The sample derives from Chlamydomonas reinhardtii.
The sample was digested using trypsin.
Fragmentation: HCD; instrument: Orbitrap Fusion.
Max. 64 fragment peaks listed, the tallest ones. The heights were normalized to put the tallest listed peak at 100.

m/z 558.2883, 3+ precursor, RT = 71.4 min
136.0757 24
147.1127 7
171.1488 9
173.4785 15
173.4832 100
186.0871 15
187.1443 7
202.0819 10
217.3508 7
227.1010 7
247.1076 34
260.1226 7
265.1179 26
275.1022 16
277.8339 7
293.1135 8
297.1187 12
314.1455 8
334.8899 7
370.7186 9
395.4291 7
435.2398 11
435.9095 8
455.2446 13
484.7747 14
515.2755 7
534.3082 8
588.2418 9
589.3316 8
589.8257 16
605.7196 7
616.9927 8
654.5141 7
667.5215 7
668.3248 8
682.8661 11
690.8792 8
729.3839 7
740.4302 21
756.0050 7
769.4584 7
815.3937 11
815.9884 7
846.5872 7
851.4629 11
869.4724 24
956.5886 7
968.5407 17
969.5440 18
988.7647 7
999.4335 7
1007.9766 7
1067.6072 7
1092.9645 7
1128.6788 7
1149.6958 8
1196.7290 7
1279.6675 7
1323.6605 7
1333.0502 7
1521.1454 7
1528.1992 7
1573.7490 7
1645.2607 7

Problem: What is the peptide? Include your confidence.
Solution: EYGQQVVETEHLLK - 99%

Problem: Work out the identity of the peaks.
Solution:
* 265.1179 = a2
* 869.4724 = y7
* 136.0757 = immonium Y
* 740.4302 = y6
* 969.5440 = y8 13C
* 968.5407 = y8
* 275.1022 = b2-H2O
* 589.8257 = y10-NH3++
* 484.7747 = y8++
* 435.2398 = y7++
* 851.4629 = y7-H2O
* 370.7186 = y6++
* 588.2418 = b5-H2O
* 589.3316 = y10-H2O++
* 690.8792 = y12++
* 534.3082 = y9++
* 314.1455 = internal GQQ
* 293.1135 = b2
* 515.2755 = y13+++
* 147.1127 = y1
* 1067.6072 = y9
* 187.1443 = y3++